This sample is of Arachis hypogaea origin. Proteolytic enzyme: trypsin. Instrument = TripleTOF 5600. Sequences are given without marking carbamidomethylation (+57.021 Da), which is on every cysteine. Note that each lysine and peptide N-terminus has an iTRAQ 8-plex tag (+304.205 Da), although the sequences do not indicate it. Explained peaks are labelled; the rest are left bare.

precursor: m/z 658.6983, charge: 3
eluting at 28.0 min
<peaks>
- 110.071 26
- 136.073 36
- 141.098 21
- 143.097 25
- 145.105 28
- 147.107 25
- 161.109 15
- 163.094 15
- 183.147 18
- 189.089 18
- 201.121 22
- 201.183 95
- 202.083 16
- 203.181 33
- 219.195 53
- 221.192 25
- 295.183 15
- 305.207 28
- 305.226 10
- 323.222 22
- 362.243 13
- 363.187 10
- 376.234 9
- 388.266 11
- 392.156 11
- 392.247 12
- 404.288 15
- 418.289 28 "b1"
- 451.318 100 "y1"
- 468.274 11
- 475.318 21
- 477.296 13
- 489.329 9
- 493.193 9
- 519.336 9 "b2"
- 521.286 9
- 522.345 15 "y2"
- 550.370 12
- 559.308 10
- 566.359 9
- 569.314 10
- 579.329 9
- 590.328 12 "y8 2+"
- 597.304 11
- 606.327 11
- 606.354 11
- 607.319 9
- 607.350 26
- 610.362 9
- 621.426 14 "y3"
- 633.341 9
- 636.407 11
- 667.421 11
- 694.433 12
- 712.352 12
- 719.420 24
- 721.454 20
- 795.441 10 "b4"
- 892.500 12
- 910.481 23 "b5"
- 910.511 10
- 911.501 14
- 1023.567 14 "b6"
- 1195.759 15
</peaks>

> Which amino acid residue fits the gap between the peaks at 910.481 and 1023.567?
The difference is 113.086, which corresponds to leucine or isoleucine (L/I), residue mass 113.084.

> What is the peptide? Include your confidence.
LTFEDLNSEVAK, probability 99%

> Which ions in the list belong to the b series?
b1, b2, b4, b5 and b6.

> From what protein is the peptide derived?
Kinesin motor domain-containing protein (Ahy_A03g016809, A0A445E4K6), residues 649 to 660; the same sequence is also encoded elsewhere (other genes: 1).

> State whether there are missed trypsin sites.
No site was missed.